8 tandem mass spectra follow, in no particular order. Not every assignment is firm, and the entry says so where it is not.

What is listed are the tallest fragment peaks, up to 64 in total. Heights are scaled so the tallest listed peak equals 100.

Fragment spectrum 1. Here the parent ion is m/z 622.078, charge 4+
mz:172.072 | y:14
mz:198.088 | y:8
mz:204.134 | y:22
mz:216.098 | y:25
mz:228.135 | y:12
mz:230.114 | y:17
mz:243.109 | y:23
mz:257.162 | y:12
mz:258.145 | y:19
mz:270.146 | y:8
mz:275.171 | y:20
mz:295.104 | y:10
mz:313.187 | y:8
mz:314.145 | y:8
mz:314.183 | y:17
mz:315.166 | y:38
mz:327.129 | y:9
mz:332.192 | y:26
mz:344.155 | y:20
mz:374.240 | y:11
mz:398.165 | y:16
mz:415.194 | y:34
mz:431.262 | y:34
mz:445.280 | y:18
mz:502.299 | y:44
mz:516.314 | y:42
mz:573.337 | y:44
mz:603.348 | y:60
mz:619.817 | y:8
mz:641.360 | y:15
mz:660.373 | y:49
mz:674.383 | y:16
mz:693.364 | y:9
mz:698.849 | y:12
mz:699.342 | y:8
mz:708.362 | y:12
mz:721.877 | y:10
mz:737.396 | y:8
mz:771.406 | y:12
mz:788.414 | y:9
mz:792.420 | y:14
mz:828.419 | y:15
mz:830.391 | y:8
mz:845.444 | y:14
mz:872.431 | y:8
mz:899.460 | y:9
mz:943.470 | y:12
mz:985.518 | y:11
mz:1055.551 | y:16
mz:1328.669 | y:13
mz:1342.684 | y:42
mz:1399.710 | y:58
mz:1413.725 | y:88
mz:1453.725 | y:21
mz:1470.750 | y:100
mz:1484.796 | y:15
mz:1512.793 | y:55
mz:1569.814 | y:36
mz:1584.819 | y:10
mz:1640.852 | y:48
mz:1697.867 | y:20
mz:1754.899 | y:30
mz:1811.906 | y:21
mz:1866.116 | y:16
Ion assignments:
275.171: y2 +QK
374.240: y3 +V
445.280: y4 +A
516.314: y5 +A
603.348: y6 +S
674.383: y7 +A
788.414: y8 +N
845.444: y9 +G
216.098: b2 +TN
344.155: b3 +Q
415.194: b4 +A
641.360: b6 +IL
1328.669: b12
1399.710: b13 +A
1470.750: b14 +A
1569.814: b15 +V
1640.852: b16 +A
1697.867: b17 +G
1811.906: b18 +N
257.162: y2-H2O
258.145: y2-NH3
771.406: y8-NH3
828.419: y9-NH3
899.460: y10-NH3
198.088: b2-H2O
327.129: b3-NH3
398.165: b4-NH3
1453.725: b14-NH3
172.072: internal-GN
228.135: internal-VQ
230.114: internal-ASA
243.109: internal-NQ
313.187: internal-QAI
314.145: internal-NQA
ID: TNQAILIGHH(+57.02)GEAAVAGNASAAVQK
Probability: 0.35
Other contenders: TNQAILIGH(+57.02)HGEAAVAGNASAAVQK - 0.30; TNQAILIGHHGE(+57.02)AAVAGNASAAVQK - 0.10

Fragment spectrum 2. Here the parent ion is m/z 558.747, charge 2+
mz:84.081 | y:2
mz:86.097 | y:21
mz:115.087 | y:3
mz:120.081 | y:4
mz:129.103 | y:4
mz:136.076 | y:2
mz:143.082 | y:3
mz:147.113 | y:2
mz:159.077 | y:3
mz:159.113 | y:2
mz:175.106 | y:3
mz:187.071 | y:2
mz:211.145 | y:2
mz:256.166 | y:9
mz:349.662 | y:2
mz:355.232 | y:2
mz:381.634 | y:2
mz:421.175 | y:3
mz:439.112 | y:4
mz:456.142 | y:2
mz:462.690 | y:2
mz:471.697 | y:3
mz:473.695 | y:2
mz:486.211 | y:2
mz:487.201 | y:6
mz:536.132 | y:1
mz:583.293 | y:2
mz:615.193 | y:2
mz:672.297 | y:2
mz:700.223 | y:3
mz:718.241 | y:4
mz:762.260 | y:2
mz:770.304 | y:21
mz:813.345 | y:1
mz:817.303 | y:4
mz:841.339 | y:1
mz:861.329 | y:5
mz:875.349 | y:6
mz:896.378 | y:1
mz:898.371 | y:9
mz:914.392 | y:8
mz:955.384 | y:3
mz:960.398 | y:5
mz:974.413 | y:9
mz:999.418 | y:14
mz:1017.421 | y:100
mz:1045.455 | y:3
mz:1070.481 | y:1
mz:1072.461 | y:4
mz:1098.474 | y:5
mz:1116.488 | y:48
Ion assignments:
175.106: y2 +GV
615.193: y6
762.260: y7 +F
861.329: y8 +V
974.413: y9 +I
1045.455: y10 +A
143.082: b2 +AA
256.166: b3 +I
355.232: b4 +V
770.304: b7 +FD(+37.95)D
841.339: b8 +A
999.418: b10 +TG
115.087: a2
813.345: a8
1116.488: p
86.097: immonium L/I
120.081: immonium F
ID: AAIVFDDATGV plus a calcium ion in place of two protons (+37.947 Da), site not determined
Probability: 0.90

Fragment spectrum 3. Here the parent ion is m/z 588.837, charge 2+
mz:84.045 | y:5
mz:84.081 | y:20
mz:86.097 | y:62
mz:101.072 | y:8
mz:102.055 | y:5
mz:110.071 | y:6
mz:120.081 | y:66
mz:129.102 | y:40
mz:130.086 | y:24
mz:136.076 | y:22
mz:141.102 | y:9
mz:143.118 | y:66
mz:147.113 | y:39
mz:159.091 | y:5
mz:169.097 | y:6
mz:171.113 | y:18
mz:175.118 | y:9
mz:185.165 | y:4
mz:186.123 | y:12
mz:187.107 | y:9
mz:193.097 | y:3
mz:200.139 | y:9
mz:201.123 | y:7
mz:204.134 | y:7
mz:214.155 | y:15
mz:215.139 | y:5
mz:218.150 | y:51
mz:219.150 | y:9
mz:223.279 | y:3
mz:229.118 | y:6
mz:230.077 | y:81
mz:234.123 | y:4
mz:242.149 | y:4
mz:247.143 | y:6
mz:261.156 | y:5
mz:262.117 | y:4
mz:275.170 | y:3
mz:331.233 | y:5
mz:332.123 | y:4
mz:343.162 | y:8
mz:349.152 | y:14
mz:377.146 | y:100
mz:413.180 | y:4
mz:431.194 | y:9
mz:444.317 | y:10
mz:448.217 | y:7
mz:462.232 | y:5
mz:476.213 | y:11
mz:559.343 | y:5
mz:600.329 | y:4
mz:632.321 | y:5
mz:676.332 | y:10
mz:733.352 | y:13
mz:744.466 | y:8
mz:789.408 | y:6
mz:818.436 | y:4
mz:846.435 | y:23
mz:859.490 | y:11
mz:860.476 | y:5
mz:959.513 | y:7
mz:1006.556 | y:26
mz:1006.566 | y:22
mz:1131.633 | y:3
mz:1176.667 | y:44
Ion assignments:
147.113: y1 +K
218.150: y2 +A
331.233: y3 +I
444.317: y4 +L
559.343: y5 +D
744.466: y6 +K(+57.02)
859.490: y7 +D
1006.556: y8 +F
171.113: b2 +GL
733.352: b6
846.435: b7 +L
959.513: b8 +I
129.102: y1-H2O
130.086: y1-NH3
200.139: y2-H2O
201.123: y2-NH3
143.118: a2
818.436: a7
1176.667: p
229.118: internal-DL
448.217: internal-FDK(+57.02)
84.081: immonium K-NH3
86.097: immonium L/I
120.081: immonium F
ID: GLFDK(+57.02)DLIAK
Probability: 0.70

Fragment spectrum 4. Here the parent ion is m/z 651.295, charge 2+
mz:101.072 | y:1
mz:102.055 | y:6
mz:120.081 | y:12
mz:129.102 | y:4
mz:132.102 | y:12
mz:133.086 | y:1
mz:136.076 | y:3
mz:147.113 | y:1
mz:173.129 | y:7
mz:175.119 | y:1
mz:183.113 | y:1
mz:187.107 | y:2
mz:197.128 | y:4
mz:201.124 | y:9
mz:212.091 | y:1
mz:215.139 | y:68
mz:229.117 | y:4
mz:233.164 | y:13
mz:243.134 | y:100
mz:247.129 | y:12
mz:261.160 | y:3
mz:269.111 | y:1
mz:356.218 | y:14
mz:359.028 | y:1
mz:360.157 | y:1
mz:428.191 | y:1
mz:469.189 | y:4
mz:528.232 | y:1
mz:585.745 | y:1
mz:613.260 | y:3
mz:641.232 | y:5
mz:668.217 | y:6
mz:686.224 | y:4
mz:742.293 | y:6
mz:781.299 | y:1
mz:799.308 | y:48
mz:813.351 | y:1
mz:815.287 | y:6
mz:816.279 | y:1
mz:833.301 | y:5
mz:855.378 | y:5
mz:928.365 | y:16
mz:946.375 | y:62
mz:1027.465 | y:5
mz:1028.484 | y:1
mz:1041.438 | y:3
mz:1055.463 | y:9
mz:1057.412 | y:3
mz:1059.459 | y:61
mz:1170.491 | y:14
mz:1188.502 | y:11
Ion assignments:
132.102: y1 +L
247.129: y2 +D
469.189: y4 +AE(+21.98)
641.232: y6 +GD
799.308: y8 +GT
946.375: y9 +F
1059.459: y10 +L
1188.502: y11 +E
243.134: b2 +LE
356.218: b3 +L
1055.463: b10
1170.491: b11 +D
229.117: y2-H2O
781.299: y8-H2O
928.365: y9-H2O
215.139: a2
1027.465: a10
233.164: internal-LF-CO
261.160: internal-LF
102.055: immonium E
120.081: immonium F
ID: LELFGTGDAEDL plus a sodium ion in place of a proton (+21.982 Da), site not determined
Probability: 0.90

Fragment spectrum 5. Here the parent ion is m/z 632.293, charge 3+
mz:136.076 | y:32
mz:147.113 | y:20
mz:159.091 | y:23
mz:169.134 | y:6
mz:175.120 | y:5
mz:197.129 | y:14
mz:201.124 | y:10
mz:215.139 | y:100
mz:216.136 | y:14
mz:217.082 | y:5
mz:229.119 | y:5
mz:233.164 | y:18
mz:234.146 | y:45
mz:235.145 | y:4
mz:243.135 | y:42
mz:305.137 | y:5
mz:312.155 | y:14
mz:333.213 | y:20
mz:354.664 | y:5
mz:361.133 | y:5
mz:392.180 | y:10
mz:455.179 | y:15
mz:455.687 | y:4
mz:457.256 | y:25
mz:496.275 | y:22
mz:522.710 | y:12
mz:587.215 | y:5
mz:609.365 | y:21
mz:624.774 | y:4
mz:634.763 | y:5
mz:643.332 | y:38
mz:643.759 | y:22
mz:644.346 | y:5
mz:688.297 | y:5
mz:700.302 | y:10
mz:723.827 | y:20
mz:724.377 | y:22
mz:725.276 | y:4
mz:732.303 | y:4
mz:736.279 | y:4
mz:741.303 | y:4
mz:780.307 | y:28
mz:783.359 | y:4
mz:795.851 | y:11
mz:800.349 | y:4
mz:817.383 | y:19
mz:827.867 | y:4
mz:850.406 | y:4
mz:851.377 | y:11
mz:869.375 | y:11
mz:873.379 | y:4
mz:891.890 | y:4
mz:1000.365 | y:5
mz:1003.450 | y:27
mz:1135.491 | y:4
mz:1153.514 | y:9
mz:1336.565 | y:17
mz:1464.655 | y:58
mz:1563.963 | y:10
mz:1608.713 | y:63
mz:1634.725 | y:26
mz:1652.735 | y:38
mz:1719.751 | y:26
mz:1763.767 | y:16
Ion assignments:
147.113: y1 +K
234.146: y2 +S
333.213: y3 +V
496.275: y4 +Y
609.365: y5 +L
724.377: y6 +D
1153.514: y9 +E(+37.95)YV
634.763: y10 2+ +D
1464.655: y12 +PV
783.359: y13 2+ +T
1652.735: y14 +S
243.135: b2 +LE
216.136: y2-H2O
1135.491: y9-H2O
723.827: y12-H2O 2+
1634.725: y14-H2O
1763.767: y15-H2O
312.155: b3-H2O
215.139: a2
169.134: internal-PV-CO
197.129: internal-PV
201.124: internal-DL-CO
217.082: internal-ES
229.119: internal-DL
392.180: internal-DLY
136.076: immonium Y
ID: LESTPVDEYVDLYVSK + a calcium ion in place of two protons (+37.947 Da) (site open)
Probability: 0.90

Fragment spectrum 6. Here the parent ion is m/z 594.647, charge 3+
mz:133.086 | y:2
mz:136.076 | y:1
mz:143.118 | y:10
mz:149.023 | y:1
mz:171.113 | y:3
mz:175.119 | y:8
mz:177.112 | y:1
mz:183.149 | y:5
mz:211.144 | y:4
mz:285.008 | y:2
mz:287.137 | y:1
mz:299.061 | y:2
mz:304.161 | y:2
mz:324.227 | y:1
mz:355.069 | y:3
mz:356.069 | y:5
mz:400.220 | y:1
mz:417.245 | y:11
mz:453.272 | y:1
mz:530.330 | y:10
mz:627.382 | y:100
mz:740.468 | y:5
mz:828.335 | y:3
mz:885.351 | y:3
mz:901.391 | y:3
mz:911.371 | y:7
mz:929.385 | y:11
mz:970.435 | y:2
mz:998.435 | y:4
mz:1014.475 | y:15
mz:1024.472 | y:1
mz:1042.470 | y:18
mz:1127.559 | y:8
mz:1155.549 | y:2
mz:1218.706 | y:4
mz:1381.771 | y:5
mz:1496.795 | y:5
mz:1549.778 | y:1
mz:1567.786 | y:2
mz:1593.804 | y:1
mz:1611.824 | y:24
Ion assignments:
175.119: y1 +R
304.161: y2 +E
417.245: y3 +L
530.330: y4 +L
627.382: y5 +P
740.468: y6 +I
1218.706: y10
1381.771: y11 +Y
1496.795: y12 +D
1611.824: y13 +D
171.113: b2 +AV
828.335: b7
929.385: b8 +T
1042.470: b9 +L
1155.549: b10 +I
287.137: y2-NH3
400.220: y3-NH3
1593.804: y13-H2O
911.371: b8-H2O
143.118: a2
901.391: a8
1014.475: a9
1127.559: a10
183.149: internal-IP-CO
211.144: internal-IP
324.227: internal-LIP
453.272: internal-PLLE
136.076: immonium Y
ID: AVDDYIETLIPLLER plus a sodium ion in place of a proton (+21.982 Da), site not determined
Probability: 0.90

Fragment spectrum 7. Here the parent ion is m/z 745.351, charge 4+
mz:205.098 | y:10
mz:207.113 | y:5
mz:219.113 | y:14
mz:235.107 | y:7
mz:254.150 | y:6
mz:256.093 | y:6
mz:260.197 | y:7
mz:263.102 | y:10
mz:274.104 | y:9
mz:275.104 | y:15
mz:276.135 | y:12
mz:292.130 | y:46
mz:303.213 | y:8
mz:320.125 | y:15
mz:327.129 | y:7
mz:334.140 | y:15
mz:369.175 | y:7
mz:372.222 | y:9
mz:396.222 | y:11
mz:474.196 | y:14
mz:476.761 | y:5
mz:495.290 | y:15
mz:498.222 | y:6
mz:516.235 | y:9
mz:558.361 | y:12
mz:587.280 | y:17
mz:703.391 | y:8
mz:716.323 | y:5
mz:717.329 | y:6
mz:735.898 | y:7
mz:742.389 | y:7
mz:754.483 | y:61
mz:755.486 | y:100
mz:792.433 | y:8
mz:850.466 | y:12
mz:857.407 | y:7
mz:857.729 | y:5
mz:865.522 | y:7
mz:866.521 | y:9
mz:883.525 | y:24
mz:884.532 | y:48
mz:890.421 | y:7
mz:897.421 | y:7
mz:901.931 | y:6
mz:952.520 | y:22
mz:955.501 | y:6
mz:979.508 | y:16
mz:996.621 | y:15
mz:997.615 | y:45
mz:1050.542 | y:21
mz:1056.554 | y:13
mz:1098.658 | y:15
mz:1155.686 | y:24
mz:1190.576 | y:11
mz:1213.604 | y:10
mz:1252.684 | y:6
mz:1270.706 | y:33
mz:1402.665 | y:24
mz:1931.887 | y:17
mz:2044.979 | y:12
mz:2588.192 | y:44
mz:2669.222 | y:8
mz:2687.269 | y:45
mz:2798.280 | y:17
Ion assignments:
372.222: y3 +PQK
742.389: y7
952.520: y9 +PI
476.761: y9 2+
1402.665: y13
901.931: y17 2+
1931.887: y18 +E
2044.979: y19 +L
2588.192: y24
2687.269: y25 +V
292.130: b2 +YQ
2669.222: y25-H2O
2798.280: y26-NH3
275.104: b2-NH3
320.125: internal-GFD
396.222: internal-PIGQ
ID: YQVGFDSHLESEAIPDSLPIGQNAPQK + a calcium ion in place of two protons (+37.947 Da) (site open)
Probability: 0.40

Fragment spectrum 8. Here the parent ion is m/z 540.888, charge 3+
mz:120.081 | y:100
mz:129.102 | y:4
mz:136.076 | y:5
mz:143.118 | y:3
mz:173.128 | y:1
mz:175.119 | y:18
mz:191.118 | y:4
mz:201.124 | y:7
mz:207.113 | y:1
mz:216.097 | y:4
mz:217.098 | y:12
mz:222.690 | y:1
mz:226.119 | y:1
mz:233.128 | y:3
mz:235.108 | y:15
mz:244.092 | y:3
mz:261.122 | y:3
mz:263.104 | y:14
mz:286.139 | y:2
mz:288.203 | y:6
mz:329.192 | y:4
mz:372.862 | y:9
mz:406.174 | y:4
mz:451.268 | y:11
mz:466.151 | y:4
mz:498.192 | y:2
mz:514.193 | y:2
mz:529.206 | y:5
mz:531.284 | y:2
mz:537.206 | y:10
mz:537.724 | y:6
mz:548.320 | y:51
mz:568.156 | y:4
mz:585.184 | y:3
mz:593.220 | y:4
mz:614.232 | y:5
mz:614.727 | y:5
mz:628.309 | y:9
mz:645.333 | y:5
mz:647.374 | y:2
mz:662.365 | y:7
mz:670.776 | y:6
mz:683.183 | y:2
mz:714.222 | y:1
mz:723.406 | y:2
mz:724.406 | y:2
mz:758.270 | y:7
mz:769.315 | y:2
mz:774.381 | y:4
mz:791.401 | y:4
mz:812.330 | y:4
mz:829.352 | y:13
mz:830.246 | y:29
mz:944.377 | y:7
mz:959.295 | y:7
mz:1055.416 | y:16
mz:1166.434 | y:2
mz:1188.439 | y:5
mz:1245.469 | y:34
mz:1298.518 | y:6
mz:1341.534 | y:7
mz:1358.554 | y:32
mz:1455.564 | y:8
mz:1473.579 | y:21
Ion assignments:
175.119: y1 +R
288.203: y2 +I
451.268: y3 +Y
548.320: y4 +P
662.365: y5 +N
791.401: y6 +E
944.377: y7 +D(+37.95)
1188.439: y9 +DE
1245.469: y10 +G
1358.554: y11 +I
1473.579: y12 +D
263.104: b2 +FD
830.246: b7
959.295: b8 +E
645.333: y5-NH3
774.381: y6-NH3
1055.416: y8-H2O
614.232: y10-H2O 2+
614.727: y10-NH3 2+
1341.534: y11-NH3
670.776: y11-H2O 2+
1455.564: y12-H2O
235.108: a2
216.097: internal-EN-CO
233.128: internal-PY-CO
244.092: internal-EN
261.122: internal-PY
286.139: internal-DIG
120.081: immonium F
136.076: immonium Y
ID: FDIGDEDENPYIR + a calcium ion in place of two protons (+37.947 Da) (site open)
Probability: 0.90

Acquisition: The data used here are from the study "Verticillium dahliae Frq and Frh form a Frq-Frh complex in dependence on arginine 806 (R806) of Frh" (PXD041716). Source species: Verticillium dahliae JR2. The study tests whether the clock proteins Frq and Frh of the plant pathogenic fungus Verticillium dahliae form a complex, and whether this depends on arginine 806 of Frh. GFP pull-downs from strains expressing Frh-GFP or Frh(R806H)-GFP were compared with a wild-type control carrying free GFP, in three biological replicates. enzyme=trypsin. The data come from Q Exactive HF. The peak lists were processed by MaxQuant, which moves fragments of known charge to their 1+ m/z.